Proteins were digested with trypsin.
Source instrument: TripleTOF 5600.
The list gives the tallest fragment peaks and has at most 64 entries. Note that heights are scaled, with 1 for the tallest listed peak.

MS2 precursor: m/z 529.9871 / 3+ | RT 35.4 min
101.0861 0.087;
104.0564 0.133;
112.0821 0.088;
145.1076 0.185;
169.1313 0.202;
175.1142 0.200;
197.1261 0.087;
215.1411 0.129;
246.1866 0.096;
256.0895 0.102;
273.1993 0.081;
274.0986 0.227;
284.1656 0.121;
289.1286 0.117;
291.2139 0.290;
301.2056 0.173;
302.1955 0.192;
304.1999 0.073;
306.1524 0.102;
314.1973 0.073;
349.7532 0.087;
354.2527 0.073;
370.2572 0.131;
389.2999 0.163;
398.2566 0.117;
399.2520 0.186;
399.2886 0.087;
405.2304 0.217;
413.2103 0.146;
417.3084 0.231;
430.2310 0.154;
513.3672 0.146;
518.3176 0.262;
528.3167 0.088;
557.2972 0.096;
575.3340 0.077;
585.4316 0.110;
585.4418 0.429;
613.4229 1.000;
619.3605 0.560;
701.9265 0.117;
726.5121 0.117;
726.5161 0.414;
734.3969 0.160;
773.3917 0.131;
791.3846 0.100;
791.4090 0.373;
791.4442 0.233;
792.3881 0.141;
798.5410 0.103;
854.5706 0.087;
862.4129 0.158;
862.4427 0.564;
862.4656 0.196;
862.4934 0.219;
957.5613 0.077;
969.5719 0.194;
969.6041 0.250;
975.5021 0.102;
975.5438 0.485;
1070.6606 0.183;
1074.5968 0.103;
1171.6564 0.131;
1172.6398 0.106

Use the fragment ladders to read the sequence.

At charge 3+, a precursor m/z of 529.9871 gives a neutral mass of 1586.939 Da.

Stepping through the y ions from the C-terminus, beginning from water plus a proton (19.018):
y(n) 405.2304: +386.2126 = a gap of unknown composition
y(n) 518.3176: +113.0872 = L/I
y(n) 619.3605: +101.0429 = T
y(n) 734.3969: +115.0364 = D
y(n) 791.4090: +57.0121 = G
y(n) 862.4427: +71.0337 = A
y(n) 975.5438: +113.1011 = L/I
y(n) 1074.5968: +99.0530 = V
y(n) 1171.6564: +97.0596 = P
Last y -> MH+ (whole peptide): 416.29 = K(+144.10) with the terminal +144.10

b ladder as read from the N-terminus, with a proton (1.007) as the base:
b1 417.3084: +416.3011 = K(+144.10) with the terminal +144.10
b3 613.4229: +196.1145 = a gap consistent with P + V
b4 726.5121: +113.0892 = L/I
b(n) 854.5706: +128.0585 = a gap consistent with Q, or A + G
b(n) 969.6041: +115.0335 = D
b(n) 1070.6606: +101.0565 = T

Sequence with mass gaps: (+144.10)-K(+144.10)PVLAGDTL[gap 386.2126]. Read L as L or I.

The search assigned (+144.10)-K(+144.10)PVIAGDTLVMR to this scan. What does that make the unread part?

386.2126: VMR, 386.210 by calculation
Whole peptide: calculated 1586.942 Da, measured 1586.939.

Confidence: 99%
Identified fragments:
405.2304  y3+ +VMR
518.3176  y4+ +L
619.3605  y5+ +T
734.3969  y6+ +D
791.4090  y7+ +G
862.4427  y8+ +A
975.5438  y9+ +I
1074.5968  y10+ +V
1171.6564  y11+ +P
417.3084  b1+ +(+144.10)-K(+144.10)
613.4229  b3+ +PV
726.5121  b4+ +I
854.5706  b6+ +AG
969.6041  b7+ +D
1070.6606  b8+ +T
289.1286  y2-NH3+
773.3917  y7-H2O+
585.4316  a3+
215.1411  internal-TL